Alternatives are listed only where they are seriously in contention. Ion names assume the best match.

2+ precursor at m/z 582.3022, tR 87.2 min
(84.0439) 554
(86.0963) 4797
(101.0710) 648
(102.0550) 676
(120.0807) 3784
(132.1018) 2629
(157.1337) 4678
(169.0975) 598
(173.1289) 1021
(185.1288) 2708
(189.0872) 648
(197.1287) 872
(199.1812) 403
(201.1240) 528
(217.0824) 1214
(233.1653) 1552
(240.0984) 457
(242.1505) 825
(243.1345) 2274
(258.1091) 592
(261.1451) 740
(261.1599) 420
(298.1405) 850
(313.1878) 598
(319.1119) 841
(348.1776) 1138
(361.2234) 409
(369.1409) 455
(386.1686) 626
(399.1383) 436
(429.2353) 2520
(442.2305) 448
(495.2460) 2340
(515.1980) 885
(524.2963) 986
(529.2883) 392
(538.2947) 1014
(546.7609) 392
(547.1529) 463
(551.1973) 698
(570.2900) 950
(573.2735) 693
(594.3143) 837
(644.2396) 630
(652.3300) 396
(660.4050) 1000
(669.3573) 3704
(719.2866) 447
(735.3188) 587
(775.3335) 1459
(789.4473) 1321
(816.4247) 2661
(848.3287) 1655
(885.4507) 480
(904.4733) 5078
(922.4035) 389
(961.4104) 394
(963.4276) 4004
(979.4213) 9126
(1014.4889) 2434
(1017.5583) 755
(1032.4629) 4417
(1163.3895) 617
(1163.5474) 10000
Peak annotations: 84.0439 is immonium E-18, 86.0963 is immonium L/I, 101.0710 is immonium Q, 102.0550 is immonium E, 120.0807 is immonium F, 132.1018 is y1, 157.1337 is a2, 185.1288 is b2, 243.1345 is y2-18, 261.1451 is y2, 313.1878 is b3, 348.1776 is y3, 386.1686 is QEQ internal, 442.2305 is b4, 495.2460 is y4, 570.2900 is b5, 594.3143 is y5, 652.3300 is b6-17, 669.3573 is b6, 816.4247 is b7, 885.4507 is b8-18, 1014.4889 is b9-18
Top hit: ALQEQVFSEL (confidence 99%)
Modifications: none; Mass error: +2.4 ppm; Cleavages seen: 8 of 9; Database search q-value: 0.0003; From protein: Sharpin (SHARPIN, Q9H0F6); Taxon: Homo sapiens; Neutral mass: 1162.590 Da
Apparently also in the isolation window: FLDETLRSLA/2 at m/z 582.82, with 261.1599 is b2, 660.4050 is y6, 789.4473 is y7, 904.4733 is y8, 1017.5583 is y9

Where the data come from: The material is from Homo sapiens. Sample conditions: run type: fraction series; strain: SK-N-MC expressing HLA-A*02:01; material: cells; health: Ewing sarcoma; treatment: untreated; extract: HLA class I peptides (bb7.2 immunoprecipitation); fraction: 6. No protease digestion was performed before the peptides were measured. Note that the instrument was Orbitrap Fusion.